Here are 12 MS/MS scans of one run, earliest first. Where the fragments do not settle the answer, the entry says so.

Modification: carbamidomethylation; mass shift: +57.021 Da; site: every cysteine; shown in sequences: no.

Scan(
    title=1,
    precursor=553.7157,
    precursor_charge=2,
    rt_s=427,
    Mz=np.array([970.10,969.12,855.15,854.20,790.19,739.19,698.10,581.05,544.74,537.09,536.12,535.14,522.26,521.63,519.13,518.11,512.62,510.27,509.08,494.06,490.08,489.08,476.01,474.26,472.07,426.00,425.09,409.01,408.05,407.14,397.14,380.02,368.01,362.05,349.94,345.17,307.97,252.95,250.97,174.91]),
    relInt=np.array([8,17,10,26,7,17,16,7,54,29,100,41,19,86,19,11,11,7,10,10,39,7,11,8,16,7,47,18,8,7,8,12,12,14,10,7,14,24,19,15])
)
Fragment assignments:
y1	174.91
y3	409.01
y5	581.05
y7	739.19
y8	854.20
y9	969.12
b2	252.95
b3	368.01
b4	425.09
b7	698.10
y9-H2O^2+	476.01
b3-H2O	349.94
b4-H2O	407.14
b4-NH3	408.05
parent-H2O^2+	544.74
b4 M+1	426.00
y8 M+1	855.15
y9 M+1	970.10
Sequences that fit:
1) HDDGTGDM[Oxidation]SR (prob. 99%)
Elemental formula: C40H63N15O20S; Backbone bonds with an ion: 7 of 9; From protein: 6-phospho-beta-glucosidase BglA (bglA, Q46829); Neutral mass: 1105.417 Da

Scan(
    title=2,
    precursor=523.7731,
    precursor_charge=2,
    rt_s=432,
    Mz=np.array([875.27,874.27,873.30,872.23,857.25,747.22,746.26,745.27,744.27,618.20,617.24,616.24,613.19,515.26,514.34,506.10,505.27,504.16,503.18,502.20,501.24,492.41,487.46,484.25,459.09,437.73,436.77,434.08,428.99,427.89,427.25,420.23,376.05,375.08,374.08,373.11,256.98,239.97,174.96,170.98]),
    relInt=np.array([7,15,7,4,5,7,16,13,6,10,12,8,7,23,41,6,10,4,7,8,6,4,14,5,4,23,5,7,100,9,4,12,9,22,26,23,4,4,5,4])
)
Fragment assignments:
y1	174.96
b4	484.25
b5	613.19
y6-H2O	616.24
y6-NH3	617.24
y7-H2O	744.27
y7-NH3	745.27
y8-NH3	873.30
parent-H2O^2+	514.34
Sequences that fit:
1) RQQAEASTR (prob. 90%)
Elemental formula: C40H71N17O16; Backbone bonds with an ion: 3 of 8; From protein: Peptide chain release factor 1 (prfA, P0A7I2); Neutral mass: 1045.532 Da

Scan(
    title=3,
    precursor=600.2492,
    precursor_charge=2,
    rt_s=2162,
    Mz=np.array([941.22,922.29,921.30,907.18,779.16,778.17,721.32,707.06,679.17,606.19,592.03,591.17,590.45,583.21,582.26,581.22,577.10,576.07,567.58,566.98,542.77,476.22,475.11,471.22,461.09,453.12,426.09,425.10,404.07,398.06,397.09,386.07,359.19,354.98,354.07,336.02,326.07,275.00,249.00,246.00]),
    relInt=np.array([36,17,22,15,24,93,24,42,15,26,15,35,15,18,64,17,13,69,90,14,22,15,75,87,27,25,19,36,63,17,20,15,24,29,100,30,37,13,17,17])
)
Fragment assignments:
y2	275.00
y3	404.07
y4	475.11
y5	606.19
y6	721.32
y7	778.17
y8	941.22
y8^2+	471.22
y3-H2O	386.07
b4-H2O	461.09
b5-H2O	576.07
b6-H2O	707.06
b8-H2O	907.18
parent-H2O^2+	591.17
y4 M+1	476.22
b5-H2O M+1	577.10
y7 M+1	779.16
Sequences that fit:
1) EEYGDMAEQK (prob. 99%)
Elemental formula: C49H74N12O21S; Backbone bonds with an ion: 7 of 9; From protein: Serine transporter SdaC (sdaC, P0AAD7); Neutral mass: 1198.484 Da

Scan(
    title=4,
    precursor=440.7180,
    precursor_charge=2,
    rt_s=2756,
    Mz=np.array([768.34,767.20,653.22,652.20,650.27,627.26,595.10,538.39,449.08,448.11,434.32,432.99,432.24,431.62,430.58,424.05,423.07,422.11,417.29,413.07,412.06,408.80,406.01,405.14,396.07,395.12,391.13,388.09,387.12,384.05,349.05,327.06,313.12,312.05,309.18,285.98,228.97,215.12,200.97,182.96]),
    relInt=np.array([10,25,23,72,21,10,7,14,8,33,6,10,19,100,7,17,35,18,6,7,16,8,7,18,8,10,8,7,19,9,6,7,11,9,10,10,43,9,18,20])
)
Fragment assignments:
y3	391.13
y4	448.11
y5	595.10
y6	652.20
y6^2+	327.06
y7	767.20
y7^2+	384.05
b2	228.97
b3	285.98
a2	200.97
a4	405.14
parent-H2O^2+	431.62
y4 M+1	449.08
y6 M+1	653.22
y7 M+1	768.34
Sequences that fit:
1) IDGFGPM[Oxidation]K (prob. 99%)
Elemental formula: C39H61N9O12S; Backbone bonds with an ion: 5 of 7; From protein: Protein YjdM (yjdM, P0AFJ3); Neutral mass: 879.421 Da

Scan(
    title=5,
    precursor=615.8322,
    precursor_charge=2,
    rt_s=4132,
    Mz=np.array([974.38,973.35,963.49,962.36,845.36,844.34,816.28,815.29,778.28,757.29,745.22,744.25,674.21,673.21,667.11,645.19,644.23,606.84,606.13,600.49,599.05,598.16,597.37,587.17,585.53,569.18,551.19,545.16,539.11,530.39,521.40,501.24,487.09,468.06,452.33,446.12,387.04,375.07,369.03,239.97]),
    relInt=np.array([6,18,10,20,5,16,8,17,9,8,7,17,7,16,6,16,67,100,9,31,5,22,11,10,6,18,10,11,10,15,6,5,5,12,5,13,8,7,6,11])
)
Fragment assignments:
y5	644.23
y6	757.29
y7	844.34
y8	973.35
y8^2+	487.09
y9^2+	551.19
b3	387.04
b5	587.17
b2-H2O	239.97
b3-H2O	369.03
b5-H2O	569.18
b6-NH3	667.11
a4	446.12
parent-H2O^2+	606.84
y5 M+1	645.19
y7 M+1	845.36
y8 M+1	974.38
Sequences that fit:
1) EKESLPQMLR (prob. 99%)
Elemental formula: C52H91N15O17S; Backbone bonds with an ion: 5 of 9; From protein: Glycerol-3-phosphate acyltransferase (plsB, P58130); Neutral mass: 1229.650 Da

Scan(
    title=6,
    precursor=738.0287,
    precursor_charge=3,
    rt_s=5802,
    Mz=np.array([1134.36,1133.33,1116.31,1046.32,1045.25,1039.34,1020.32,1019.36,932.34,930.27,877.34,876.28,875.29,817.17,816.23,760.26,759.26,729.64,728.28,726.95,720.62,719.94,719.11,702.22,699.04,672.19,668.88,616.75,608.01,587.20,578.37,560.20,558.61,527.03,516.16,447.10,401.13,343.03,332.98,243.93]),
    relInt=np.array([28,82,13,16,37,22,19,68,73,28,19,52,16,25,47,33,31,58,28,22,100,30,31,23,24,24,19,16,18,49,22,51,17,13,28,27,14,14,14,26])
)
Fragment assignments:
y3	401.13
y4	516.16
y5	587.20
y6	702.22
y7	759.26
y8	816.23
y9	930.27
y10	1045.25
y12^2+	668.88
b6	672.19
b8	876.28
b9	1039.34
b12^2+	699.04
b19^2+	1019.36
y16-H2O^2+	875.29
y8 M+1	817.17
b8 M+1	877.34
y10 M+1	1046.32
Sequences that fit:
1) KQTSLNGFYQDNGGDADLLR (prob. 99%)
Elemental formula: C94H146N28O34; Backbone bonds with an ion: 12 of 19; From protein: Cell division protein ZapD (zapD, Q8X988); Neutral mass: 2211.064 Da

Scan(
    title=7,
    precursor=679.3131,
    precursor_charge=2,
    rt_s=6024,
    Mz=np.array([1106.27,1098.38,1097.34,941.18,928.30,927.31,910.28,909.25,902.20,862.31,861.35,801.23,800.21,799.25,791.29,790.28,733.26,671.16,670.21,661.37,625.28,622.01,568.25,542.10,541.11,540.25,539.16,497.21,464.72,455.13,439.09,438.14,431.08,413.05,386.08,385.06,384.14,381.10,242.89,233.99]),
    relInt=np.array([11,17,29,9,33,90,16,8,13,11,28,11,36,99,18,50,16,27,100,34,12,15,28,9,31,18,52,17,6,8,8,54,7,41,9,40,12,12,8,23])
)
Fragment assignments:
y2	233.99
y3	381.10
y4	438.14
y5	539.16
y7	799.25
y8	927.31
y10	1097.34
b4	431.08
y8-H2O	909.25
y8-NH3	910.28
y8-H2O^2+	455.13
b2-H2O	242.89
b4-H2O	413.05
b5-H2O	541.11
b8-H2O	902.20
b10-H2O	1106.27
y4 M+1	439.09
y5 M+1	540.25
y7 M+1	800.21
y8 M+1	928.30
y10 M+1	1098.38
Sequences that fit:
1) EMGLQEMTGFSK (prob. 99%)
Elemental formula: C57H92N14O20S2; Backbone bonds with an ion: 7 of 11; From protein: Uncharacterized protein YibL (yibL, P0ADL0); Neutral mass: 1356.612 Da

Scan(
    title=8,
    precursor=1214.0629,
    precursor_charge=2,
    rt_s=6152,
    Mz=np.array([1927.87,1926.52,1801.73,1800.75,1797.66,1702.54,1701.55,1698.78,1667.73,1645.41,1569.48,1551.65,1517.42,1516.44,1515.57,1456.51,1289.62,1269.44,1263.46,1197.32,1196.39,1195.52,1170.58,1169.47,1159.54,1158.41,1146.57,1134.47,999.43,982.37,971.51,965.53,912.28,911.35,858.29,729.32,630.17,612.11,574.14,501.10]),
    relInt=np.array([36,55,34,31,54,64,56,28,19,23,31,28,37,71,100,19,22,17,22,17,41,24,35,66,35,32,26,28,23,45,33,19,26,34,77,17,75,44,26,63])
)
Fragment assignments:
y4	501.10
y5	630.17
y6	729.32
y7	858.29
y8	971.51
y9	1134.47
y10	1263.46
b12	1456.51
b13	1569.48
b14	1698.78
b15	1797.66
b16	1926.52
b13-H2O	1551.65
Sequences that fit:
1) ELAFEQM[Oxidation]NNAEYIEVEPEQK (prob. 90%)
Elemental formula: C105H159N25O39S; Backbone bonds with an ion: 7 of 19; From protein: ATP-dependent RNA helicase RhlB (rhlB, Q8XAT4); Neutral mass: 2426.111 Da

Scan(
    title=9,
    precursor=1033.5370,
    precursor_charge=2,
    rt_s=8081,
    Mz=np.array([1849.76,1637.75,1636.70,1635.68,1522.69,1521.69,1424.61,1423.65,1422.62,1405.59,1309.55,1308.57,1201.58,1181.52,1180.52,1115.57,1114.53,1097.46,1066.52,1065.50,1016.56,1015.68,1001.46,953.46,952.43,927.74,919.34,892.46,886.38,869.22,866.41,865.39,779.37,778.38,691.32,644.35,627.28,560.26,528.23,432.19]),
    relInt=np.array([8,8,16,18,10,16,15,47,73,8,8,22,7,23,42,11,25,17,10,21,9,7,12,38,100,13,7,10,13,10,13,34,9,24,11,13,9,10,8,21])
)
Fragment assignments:
y4	432.19
y5	560.26
y6	691.32
y7	778.38
y8	865.39
y9	952.43
y10	1065.50
y11	1180.52
y12	1308.57
y13	1422.62
y14	1521.69
y15	1635.68
y17^2+	927.74
b6	644.35
b8	886.38
b9	1001.46
b10	1114.53
b11	1201.58
y13-NH3	1405.59
b5-NH3	528.23
b6-NH3	627.28
b10-NH3	1097.46
y7 M+1	779.37
y8 M+1	866.41
y9 M+1	953.46
y10 M+1	1066.52
b10 M+1	1115.57
y11 M+1	1181.52
y12 M+1	1309.55
y13 M+1	1423.65
y14 M+1	1522.69
y15 M+1	1636.70
Sequences that fit:
1) VIAFNVNQDISSSMQTLAK (prob. 99%)
Elemental formula: C89H148N24O30S; Backbone bonds with an ion: 13 of 18; From protein: Sigma-E factor regulatory protein RseB (rseB, P0AFY0); Neutral mass: 2065.059 Da

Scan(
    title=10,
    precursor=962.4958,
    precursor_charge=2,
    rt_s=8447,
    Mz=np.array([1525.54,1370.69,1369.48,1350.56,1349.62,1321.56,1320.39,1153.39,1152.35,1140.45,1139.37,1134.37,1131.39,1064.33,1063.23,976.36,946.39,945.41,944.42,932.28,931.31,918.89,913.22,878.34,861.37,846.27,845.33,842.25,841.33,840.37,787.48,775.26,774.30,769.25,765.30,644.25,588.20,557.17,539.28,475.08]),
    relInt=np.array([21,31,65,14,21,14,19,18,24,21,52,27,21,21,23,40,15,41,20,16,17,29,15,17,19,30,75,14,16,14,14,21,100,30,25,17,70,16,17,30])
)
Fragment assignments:
y7	765.30
y8	878.34
y13	1349.62
y17^2+	913.22
y8-NH3	861.37
b5-H2O	557.17
y13 M+1	1350.56
Sequences that fit:
1) VTFQVDADGLLSVTAMEK (prob. 60%)
2) something unlisted (prob. 40%)
Neutral mass: 1922.977 Da

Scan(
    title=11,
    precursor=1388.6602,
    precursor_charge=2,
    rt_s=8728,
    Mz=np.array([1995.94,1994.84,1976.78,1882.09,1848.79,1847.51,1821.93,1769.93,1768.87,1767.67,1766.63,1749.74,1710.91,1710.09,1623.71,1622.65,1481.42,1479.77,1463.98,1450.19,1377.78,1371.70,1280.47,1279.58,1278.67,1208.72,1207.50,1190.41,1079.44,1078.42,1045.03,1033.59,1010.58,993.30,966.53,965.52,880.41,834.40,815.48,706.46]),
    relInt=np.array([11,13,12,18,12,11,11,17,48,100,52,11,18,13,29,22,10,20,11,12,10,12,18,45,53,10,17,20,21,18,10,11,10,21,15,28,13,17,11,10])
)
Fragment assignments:
y8	834.40
y9	965.52
y10	1078.42
y11	1207.50
y12	1278.67
y13	1377.78
y16	1622.65
y18	1766.63
y11-NH3	1190.41
y18-NH3	1749.74
b7-NH3	880.41
b8-NH3	993.30
b14-NH3	1481.42
y9 M+1	966.53
y12 M+1	1279.58
Sequences that fit:
1) YMMDQNNIGSGSTVAELMESASISLK (prob. 90%)
Elemental formula: C115H190N30O43S3; Backbone bonds with an ion: 8 of 25; From protein: Methyl-accepting chemotaxis protein I (tsr, P02942); Neutral mass: 2775.306 Da

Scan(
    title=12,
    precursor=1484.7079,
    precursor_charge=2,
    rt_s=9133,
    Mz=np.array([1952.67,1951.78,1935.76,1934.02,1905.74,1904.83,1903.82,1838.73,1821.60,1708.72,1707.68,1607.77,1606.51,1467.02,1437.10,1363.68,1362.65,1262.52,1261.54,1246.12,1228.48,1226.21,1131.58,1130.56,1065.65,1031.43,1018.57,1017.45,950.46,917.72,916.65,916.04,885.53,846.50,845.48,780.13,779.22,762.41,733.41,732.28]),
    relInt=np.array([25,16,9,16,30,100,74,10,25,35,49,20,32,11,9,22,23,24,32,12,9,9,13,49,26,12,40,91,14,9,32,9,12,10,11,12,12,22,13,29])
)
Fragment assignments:
y7	732.28
y8	845.48
y9	916.65
y10	1017.45
y11	1130.56
y18	1903.82
b7	779.22
b9	950.46
b17	1838.73
b18	1951.78
b7-NH3	762.41
b17-NH3	1821.60
y12 or b12	1261.54
y13 or b13	1362.65
b15 or y15	1606.51
y16 or b16	1707.68
y7 M+1	733.41
y9 M+1	917.72
y10 M+1	1018.57
y11 M+1	1131.58
y18 M+1	1904.83
Sequences that fit:
1) ADNSMFIGNDPVTDETMITALNALTEGK (prob. 90%)
Elemental formula: C125H202N32O47S2; Backbone bonds with an ion: 8 of 27; From protein: Biopolymer transport protein ExbD (exbD, P0ABV4); Neutral mass: 2967.401 Da

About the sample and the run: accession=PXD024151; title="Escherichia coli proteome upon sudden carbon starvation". Origin (species): Escherichia coli. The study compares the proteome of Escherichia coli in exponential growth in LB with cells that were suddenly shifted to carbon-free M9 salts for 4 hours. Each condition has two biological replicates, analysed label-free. The sample: material: cells. The proteins were cleaved with trypsin. Fragment spectra were generated by CID and measured on LTQ Orbitrap Elite. Fragment tolerance: 0.5 m/z.